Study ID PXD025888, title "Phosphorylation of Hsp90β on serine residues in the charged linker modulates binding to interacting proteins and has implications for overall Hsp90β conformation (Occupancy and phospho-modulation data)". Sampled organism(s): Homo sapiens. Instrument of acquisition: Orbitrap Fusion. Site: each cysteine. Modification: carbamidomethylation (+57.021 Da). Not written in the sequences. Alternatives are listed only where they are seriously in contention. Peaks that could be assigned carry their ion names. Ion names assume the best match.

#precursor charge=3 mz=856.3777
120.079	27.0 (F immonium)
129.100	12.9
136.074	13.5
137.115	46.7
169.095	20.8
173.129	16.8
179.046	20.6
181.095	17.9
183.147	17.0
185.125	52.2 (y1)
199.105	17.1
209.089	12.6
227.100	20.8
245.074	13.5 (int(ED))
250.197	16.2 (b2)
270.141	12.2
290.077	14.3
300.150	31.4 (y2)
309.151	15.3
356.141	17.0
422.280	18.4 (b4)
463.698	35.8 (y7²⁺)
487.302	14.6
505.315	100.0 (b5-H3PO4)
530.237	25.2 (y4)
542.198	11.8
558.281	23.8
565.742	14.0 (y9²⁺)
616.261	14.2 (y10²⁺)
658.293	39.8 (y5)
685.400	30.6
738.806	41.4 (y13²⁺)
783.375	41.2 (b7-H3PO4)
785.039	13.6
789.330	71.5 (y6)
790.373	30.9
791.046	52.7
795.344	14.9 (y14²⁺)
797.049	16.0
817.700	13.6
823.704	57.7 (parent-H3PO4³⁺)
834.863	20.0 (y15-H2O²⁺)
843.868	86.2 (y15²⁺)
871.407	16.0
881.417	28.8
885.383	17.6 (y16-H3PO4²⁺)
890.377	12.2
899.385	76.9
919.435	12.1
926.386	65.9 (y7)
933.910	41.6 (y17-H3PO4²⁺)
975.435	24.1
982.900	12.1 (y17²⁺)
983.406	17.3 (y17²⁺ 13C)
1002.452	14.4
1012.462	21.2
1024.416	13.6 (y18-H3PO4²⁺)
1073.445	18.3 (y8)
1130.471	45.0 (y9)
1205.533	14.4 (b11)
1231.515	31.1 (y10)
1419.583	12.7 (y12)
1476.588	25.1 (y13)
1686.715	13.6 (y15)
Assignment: K[Label:13C(6)15N(2)]LTAT[Phospho]PT[Phospho]PLGGMTGFHMQTEDR[Label:13C(6)15N(4)]
Chance of being right: 95%
Mods: a heavy SILAC label on K1, phosphorylation on T5, phosphorylation on T7 and a heavy SILAC label on R22; Chemical formula: C90[13C]12H167N23[15N]6O39P2S2; Precursor mass error: -0.2 ppm; Explained intensity: 60%; Backbone bonds with an ion: 17 of 21; Source protein: Splicing factor 3B subunit 1 (SF3B1, O75533); Organism: Homo sapiens; Neutral mass: 2566.111 Da